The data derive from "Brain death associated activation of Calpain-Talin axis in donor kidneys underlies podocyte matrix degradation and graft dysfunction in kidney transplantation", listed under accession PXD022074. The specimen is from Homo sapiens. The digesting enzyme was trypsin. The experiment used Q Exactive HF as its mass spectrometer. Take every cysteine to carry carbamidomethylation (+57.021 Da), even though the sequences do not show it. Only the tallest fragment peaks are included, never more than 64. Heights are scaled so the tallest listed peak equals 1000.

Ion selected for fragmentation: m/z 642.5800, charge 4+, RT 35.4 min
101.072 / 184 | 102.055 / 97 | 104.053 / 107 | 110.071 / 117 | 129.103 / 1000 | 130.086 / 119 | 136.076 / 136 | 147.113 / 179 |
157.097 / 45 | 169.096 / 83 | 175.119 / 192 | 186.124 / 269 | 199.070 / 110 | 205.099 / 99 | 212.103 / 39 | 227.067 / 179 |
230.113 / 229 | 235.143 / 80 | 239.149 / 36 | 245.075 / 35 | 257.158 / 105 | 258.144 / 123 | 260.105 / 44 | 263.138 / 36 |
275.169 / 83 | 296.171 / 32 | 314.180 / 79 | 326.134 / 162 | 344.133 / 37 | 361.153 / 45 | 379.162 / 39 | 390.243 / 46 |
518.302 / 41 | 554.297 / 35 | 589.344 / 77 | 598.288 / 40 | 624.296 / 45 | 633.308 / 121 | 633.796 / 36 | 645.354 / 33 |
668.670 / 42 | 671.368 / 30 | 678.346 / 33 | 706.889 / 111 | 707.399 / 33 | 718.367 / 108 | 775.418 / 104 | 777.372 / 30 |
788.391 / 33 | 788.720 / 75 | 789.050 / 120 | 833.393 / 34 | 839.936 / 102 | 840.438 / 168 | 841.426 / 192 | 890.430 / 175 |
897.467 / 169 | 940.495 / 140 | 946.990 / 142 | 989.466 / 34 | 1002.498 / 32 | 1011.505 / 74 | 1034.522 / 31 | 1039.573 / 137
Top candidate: GKQTMQVDEHARPQTTLEQLQK at M+1
Reliability: low
Other contenders: GKQTMQ(deam)VDEHARPQTTLEQLQK, very low
Precursor neutral mass: 2566.291 Da (M+1 peak)
Marked peaks under the best match: y1-H2O at 129.103, b2 at 186.124, y1 at 147.113, y15 2+ at 897.467, y14 2+ isotope at 840.438, y16 2+ at 946.990, y2-NH3 at 258.144, y1-NH3 at 130.086, Imm-H at 110.071, y12 2+ at 706.889, Imm-M at 104.053, y2-H2O at 257.158, y13 2+ at 775.418, y14 2+ at 839.936, Imm-E at 102.055, y2 at 275.169, b2-NH3 at 169.096, b3 at 314.180, int(QTM) at 361.153, y5 at 645.354, y17-NH3 2+ at 1002.498, b3-H2O at 296.171, y11 2+ at 671.368